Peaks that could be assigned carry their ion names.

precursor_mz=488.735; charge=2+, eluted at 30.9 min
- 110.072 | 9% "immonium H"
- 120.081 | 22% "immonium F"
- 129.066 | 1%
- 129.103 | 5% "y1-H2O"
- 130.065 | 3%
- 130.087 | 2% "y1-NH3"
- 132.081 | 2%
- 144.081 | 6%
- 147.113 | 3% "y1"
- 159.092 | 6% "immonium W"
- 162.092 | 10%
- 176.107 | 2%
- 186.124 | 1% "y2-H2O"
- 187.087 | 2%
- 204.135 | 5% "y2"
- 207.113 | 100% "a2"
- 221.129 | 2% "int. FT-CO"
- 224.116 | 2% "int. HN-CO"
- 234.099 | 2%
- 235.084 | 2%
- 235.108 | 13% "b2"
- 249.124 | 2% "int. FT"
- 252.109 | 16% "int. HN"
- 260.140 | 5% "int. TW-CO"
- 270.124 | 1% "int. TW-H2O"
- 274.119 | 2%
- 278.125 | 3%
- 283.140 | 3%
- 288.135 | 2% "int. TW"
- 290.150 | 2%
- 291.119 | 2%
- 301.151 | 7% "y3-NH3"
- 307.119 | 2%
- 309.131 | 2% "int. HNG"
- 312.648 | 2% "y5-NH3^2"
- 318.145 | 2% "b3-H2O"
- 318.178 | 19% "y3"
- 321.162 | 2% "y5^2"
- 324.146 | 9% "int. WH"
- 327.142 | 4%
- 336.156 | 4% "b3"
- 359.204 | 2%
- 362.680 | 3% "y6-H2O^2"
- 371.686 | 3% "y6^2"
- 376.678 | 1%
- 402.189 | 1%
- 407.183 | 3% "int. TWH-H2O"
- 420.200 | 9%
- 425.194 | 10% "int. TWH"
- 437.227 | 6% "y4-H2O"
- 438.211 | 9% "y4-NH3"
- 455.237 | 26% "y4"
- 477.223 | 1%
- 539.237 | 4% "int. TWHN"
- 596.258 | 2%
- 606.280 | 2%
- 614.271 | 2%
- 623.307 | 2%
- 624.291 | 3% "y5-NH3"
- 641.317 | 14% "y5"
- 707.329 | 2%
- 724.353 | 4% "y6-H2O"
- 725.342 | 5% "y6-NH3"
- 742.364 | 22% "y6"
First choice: SFTWHNGK
ID confidence: 0.99
Matched intensity: 83% | Cleavages seen: 6 of 7 | Neutral mass: 975.455 Da

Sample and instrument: Sample: Homo sapiens. The spectra were recorded with HCD fragmentation.